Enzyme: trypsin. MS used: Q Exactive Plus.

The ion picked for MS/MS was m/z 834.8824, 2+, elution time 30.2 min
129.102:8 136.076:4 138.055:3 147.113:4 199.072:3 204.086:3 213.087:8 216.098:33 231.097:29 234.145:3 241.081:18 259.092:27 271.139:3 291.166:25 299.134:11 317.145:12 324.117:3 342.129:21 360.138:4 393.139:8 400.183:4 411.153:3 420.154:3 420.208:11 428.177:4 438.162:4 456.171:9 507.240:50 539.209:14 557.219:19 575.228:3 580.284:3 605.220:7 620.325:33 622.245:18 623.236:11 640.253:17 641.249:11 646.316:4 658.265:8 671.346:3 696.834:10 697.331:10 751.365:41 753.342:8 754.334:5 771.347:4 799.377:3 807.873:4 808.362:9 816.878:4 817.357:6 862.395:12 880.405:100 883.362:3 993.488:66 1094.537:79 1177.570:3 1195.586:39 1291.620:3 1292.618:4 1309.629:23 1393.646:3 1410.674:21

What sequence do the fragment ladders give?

The precursor has m/z 834.8824 and charge 2+, which gives a neutral mass of 1667.750 Da.

The y-ion series, read from the C-terminus, with a start of 19.018 (water plus a proton):
y1 147.113: +128.095 = K
y2 234.145: +87.032 = S
y3 291.166: +57.021 = G
y4 420.208: +129.042 = E
y5 507.240: +87.032 = S
y6 620.325: +113.085 = L/I
y7 751.365: +131.040 = M
y8 880.405: +129.040 = E
y9 993.488: +113.083 = L/I
y10 1094.537: +101.049 = T
y11 1195.586: +101.049 = T
y12 1309.629: +114.043 = N
y13 1410.674: +101.045 = T
Delta mass, final y ion to intact peptide (MH+): 258.08 = a mass that would fit E + E

Take a proton (1.007) as the start and read the b series from the N-terminus:
b2 259.092: +258.085 = a mass that would fit E + E
b3 360.138: +101.046 = T
b5 575.228: +215.090 = a gap that could be N + T, or Q + S

Partial sequence: (258.085 Da)TNTTLEMLSEGSK. I and L are not distinguished.

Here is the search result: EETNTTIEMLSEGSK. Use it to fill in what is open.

258.085 = EE (calculated 258.085)
Peptide mass: 1667.756 Da (calculated).

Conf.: 0.99
Peaks accounted for: 129.10 y1-H2O, 147.11 y1, 216.10 internal-TN, 231.10 a2, 234.15 y2, 241.08 b2-H2O, 259.09 b2, 291.17 y3, 299.13 internal-TNT-H2O, 317.15 internal-TNT, 342.13 b3-H2O, 360.14 b3, 420.21 y4, 456.17 b4-H2O, 507.24 y5, 557.22 b5-H2O, 575.23 b5, 620.33 y6, 646.32 y12-H2O++, 658.27 b6-H2O, 696.83 y13-H2O++, 697.33 y13-NH3++, 751.37 y7, 771.35 b7-H2O, 862.40 y8-H2O, 880.41 y8, 993.49 y9, 1094.54 y10, 1177.57 y11-H2O, 1195.59 y11, 1291.62 y12-H2O, 1292.62 y12-H2O M+1, 1309.63 y12, 1393.65 y13-NH3, 1410.67 y13